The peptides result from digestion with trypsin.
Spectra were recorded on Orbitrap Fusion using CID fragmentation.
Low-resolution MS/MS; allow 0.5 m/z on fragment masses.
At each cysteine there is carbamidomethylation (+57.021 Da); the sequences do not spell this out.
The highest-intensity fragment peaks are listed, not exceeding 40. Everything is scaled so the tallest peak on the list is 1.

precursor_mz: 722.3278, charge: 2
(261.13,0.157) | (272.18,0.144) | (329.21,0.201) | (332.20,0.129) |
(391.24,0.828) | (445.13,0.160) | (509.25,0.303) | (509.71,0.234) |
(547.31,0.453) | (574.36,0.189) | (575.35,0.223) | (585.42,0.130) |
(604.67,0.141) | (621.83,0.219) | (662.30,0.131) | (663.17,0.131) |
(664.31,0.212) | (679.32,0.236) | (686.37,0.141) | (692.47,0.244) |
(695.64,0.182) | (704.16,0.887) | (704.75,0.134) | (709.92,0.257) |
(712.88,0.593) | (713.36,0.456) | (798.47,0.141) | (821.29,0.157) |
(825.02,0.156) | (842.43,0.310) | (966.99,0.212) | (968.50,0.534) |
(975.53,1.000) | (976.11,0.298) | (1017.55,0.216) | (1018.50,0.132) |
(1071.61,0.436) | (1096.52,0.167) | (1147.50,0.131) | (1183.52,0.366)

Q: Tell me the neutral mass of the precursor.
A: Result 1442.641 Da; calc: (m/z − 1.00728) × 2.

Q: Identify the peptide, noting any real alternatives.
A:
- MESGAFEYTVGPR (prob. 0.99)

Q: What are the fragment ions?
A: 261.13: b2 | 272.18: y2 | 329.21: y3 | 692.47: y6 | 712.88: p-H2O²⁺ | 821.29: y7 | 968.50: y8 | 1096.52: y10 | 1183.52: y11

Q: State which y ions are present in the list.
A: y2, y3, y6, y7, y8, y10 and y11.

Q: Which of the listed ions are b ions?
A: b2.